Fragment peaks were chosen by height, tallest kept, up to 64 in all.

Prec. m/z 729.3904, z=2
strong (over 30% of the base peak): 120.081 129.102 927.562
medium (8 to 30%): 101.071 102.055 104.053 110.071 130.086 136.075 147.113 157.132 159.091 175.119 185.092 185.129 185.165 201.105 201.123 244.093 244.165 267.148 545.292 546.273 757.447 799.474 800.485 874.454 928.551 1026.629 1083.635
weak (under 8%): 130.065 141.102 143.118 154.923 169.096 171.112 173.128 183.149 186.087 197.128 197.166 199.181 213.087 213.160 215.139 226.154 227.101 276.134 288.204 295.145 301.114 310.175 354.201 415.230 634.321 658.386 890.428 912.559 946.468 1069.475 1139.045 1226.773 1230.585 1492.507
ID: MDQGVGLVLQELR
Confidence: 0.99
Modifications: none
Formula: C62H108N18O20S
Monoisotopic mass: 1456.7708 Da
Precursor mass error: -3.1 ppm
Cleavages seen: 6 of 12
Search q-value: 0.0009
Observed mass: 1456.766 Da
Matched peaks: 927.562 y8 | 175.119 y1 | 101.071 imm Q | 1026.629 y9 | 104.053 imm M | 757.447 y6 | 102.055 imm E | 658.386 y5 | 288.204 y2

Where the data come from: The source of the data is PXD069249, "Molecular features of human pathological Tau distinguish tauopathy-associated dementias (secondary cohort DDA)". Sample organism: Homo sapiens. Recorded for this sample: material: brain tissue, Brodmann area 39; extract: sarkosyl-insoluble fraction; clinical group: progressive supranuclear palsy. The digesting enzyme was trypsin. These are HCD spectra acquired on Q Exactive HF.